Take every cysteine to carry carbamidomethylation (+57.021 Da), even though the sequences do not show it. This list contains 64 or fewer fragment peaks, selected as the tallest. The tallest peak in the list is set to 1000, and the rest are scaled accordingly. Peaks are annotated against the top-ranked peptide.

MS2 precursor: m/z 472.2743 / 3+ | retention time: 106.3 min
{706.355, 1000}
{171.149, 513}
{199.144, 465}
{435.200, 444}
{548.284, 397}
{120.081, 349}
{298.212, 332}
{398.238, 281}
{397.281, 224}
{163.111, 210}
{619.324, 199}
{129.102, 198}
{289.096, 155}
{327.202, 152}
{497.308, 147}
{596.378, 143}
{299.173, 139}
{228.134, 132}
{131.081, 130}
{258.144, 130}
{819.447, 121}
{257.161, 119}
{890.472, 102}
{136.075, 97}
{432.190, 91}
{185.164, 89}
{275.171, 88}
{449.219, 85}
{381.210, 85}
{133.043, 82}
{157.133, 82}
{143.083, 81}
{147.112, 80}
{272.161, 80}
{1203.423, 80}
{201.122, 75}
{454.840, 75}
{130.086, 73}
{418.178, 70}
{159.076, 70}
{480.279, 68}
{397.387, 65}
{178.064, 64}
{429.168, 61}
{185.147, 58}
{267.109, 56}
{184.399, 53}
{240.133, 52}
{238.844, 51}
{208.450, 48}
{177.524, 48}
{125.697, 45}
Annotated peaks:
y1-H2O	129.102
y1-NH3	130.086
internal SA-CO	131.081
C(cam) immonium	133.043
y1	147.112
internal SA	159.076
a2	171.149
b2	199.144
internal IS	201.122
internal VQ	228.134
y2-H2O	257.161
y2-NH3	258.144
internal AIS	272.161
y2	275.171
internal CQ	289.096
b3	298.212
internal VQA	299.173
internal VVQ	327.202
b4	397.281
internal VVQA	398.238
y3-NH3	418.178
internal SALC	432.190
y3	435.200
y4	548.284
b6	596.378
y5	619.324
y6	706.355
y7	819.447
y8	890.472
Best match: VVVVQAISALCQK, firm, 99%
Share of listed intensity explained: 75%
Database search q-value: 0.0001
Neutral mass: 1413.801 Da
Order not fixed by the main ion series: none

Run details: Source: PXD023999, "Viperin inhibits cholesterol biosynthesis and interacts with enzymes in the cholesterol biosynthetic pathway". Sampled organism(s): Homo sapiens. The study asks how the antiviral protein viperin affects cholesterol biosynthesis and which proteins it binds. FLAG-tagged viperin or empty vector was expressed in HEK293T cells, and anti-FLAG immunoprecipitates were analysed by label-free proteomics in triplicate to define the viperin interactome. Recorded for this sample: strain: HEK293T; material: cells; genotype: 3x-FLAG empty vector; treatment: anti-FLAG pull-down; extract: anti-FLAG immunoprecipitation. Cleaved with trypsin. How were the spectra acquired? On Orbitrap Fusion, using HCD.